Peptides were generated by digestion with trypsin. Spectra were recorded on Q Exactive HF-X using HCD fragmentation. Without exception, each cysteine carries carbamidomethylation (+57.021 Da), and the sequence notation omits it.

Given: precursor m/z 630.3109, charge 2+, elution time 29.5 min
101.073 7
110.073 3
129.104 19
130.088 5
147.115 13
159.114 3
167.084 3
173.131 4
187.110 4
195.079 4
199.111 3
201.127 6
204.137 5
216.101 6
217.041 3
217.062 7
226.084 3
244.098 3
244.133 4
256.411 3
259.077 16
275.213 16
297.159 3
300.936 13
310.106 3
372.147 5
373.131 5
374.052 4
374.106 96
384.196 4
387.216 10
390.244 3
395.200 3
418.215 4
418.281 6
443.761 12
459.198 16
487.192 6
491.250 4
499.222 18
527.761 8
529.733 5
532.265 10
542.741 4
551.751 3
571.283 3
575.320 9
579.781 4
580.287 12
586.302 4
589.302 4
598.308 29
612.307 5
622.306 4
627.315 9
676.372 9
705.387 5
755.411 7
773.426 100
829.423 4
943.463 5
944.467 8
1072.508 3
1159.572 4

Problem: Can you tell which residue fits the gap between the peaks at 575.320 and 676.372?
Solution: The match is threonine (T): gap 101.052, residue mass 101.048.

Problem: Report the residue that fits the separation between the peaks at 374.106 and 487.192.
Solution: The two peaks differ by 113.086; this matches leucine or isoleucine (L/I), residue mass 113.084.

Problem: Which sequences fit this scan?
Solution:
1. (-17.03)-QM(+15.99)DLPTGQDKK (prob. 99%)

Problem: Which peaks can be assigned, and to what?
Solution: 101.073: immonium Q, 129.104: y1-H2O, 130.088: y1-NH3, 147.115: y1, 195.079: b2-CH4SO, 199.111: internal PT, 216.101: internal QD-CO, 244.098: internal QD, 244.133: internal DK, 259.077: b2, 275.213: y2, 310.106: b3-CH4SO, 374.106: b3, 384.196: internal PTGQ, 387.216: y7^2, 390.244: y3, 443.761: y8^2, 459.198: a4, 487.192: b4, 499.222: internal PTGQD, 575.320: y5, 598.308: parent-CH4SO^2, 627.315: internal PTGQDK, 676.372: y6, 755.411: y7-H2O, 773.426: y7

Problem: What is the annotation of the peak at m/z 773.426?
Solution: m/z: 773.426 | Ion: y7 | Description: the last 7 residues (PTGQDKK), charge 1+

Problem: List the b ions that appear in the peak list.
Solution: b2, b3 and b4.

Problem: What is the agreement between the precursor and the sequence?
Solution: By calculation the m/z is 630.3005, which means an error of +16.6 ppm.